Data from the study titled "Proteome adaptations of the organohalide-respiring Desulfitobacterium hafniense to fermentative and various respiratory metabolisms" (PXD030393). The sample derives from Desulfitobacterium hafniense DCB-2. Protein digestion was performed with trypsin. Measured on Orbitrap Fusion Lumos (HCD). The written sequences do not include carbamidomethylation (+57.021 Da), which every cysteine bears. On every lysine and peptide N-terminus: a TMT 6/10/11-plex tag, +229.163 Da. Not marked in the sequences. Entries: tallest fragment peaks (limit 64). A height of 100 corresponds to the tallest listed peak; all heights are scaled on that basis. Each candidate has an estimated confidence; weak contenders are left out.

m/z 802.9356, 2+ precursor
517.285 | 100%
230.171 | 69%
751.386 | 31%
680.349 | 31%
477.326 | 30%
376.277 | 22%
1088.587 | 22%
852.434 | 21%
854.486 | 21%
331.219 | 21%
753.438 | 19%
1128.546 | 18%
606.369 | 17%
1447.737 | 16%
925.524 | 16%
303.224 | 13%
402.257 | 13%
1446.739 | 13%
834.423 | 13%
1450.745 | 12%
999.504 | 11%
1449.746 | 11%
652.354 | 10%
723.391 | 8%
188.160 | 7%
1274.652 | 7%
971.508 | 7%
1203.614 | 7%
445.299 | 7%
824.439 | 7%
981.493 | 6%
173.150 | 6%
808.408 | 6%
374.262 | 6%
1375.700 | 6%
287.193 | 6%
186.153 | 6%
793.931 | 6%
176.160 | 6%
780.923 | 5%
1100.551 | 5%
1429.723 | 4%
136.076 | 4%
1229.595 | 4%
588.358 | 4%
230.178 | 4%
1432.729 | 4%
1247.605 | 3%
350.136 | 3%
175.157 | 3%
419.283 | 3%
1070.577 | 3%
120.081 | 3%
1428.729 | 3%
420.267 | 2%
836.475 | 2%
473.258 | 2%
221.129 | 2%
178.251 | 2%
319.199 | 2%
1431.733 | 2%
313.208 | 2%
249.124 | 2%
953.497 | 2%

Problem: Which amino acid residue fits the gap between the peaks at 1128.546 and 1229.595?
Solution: The gap equals 101.049 and corresponds to threonine (T), which has a residue mass of 101.048.

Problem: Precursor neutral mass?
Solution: The expression (m/z − 1.00728) × 2 evaluates to 1603.857 Da.

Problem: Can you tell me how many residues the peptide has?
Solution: A total of 10 residues.

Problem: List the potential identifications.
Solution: TADYATFETK
Confidence in the match: 0.99

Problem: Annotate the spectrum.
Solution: 376.277 -> y1, 477.326 -> y2, 606.369 -> y3, 753.438 -> y4, 854.486 -> y5, 925.524 -> y6, 1088.587 -> y7, 1203.614 -> y8, 1274.652 -> y9, 331.219 -> b1, 402.257 -> b2, 517.285 -> b3, 680.349 -> b4, 751.386 -> b5, 852.434 -> b6, 999.504 -> b7, 1128.546 -> b8, 1229.595 -> b9, 588.358 -> y3-H2O, 836.475 -> y5-H2O, 1070.577 -> y7-H2O, 834.423 -> b6-H2O, 981.493 -> b7-H2O, 303.224 -> a1, 374.262 -> a2, 652.354 -> a4, 723.391 -> a5, 824.439 -> a6, 971.508 -> a7, 1100.551 -> a8, 793.931 -> parent-H2O 2+, 221.129 -> int TF-CO, 249.124 -> int TF, 350.136 -> int ADY, 120.081 -> immonium F, 136.076 -> immonium Y, 230.171 -> intact tag

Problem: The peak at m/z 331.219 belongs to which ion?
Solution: m/z 331.219, ion b1, the first residue (T), charge 1+.